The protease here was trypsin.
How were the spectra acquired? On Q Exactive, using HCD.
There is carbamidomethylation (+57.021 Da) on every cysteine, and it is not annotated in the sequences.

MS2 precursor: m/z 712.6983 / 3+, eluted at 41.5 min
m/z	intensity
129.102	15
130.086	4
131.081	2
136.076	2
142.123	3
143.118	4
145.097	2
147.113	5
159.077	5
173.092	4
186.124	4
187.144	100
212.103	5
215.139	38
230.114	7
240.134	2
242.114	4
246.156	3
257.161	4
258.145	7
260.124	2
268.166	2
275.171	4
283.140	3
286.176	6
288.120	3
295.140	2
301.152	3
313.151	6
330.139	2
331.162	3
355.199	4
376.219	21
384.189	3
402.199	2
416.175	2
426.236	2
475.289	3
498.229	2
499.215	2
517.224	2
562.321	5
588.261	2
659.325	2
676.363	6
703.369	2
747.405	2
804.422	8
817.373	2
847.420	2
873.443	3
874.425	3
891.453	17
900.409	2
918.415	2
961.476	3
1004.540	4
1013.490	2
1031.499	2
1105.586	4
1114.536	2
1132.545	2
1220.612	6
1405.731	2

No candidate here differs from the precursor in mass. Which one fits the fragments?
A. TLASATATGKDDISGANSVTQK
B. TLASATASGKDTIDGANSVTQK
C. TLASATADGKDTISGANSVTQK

TLASATADGKDTISGANSVTQK (C).

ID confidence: confident
Peaks accounted for: 129.102 (y1-H2O), 130.086 (y1-NH3), 131.081 (int AS-CO), 145.097 (int AT-CO), 147.113 (y1), 159.077 (int AS), 173.092 (int AT), 186.124 (int GK), 187.144 (a2), 212.103 (int TQ-H2O), 215.139 (b2), 230.114 (int TQ), 242.114 (int SAT-H2O), 257.161 (y2-H2O), 258.145 (y2-NH3), 260.124 (int SAT), 268.166 (b3-H2O), 275.171 (y2), 286.176 (b3), 288.120 (int TAD), 301.152 (int DGK), 330.139 (int SGAN), 331.162 (int ASAT), 355.199 (b4-H2O), 376.219 (y3), 402.199 (int GKDT), 416.175 (int DGKD), 426.236 (b5-H2O), 475.289 (y4), 562.321 (y5), 676.363 (y6), 703.369 (y14 2+), 747.405 (y7), 804.422 (y8), 873.443 (y9-H2O), 874.425 (y9-NH3), 891.453 (y9), 961.476 (y20 2+), 1004.540 (y10), 1013.490 (b11-H2O), 1031.499 (b11), 1105.586 (y11), 1114.536 (b12-H2O), 1132.545 (b12), 1220.612 (y12), 1405.731 (y14)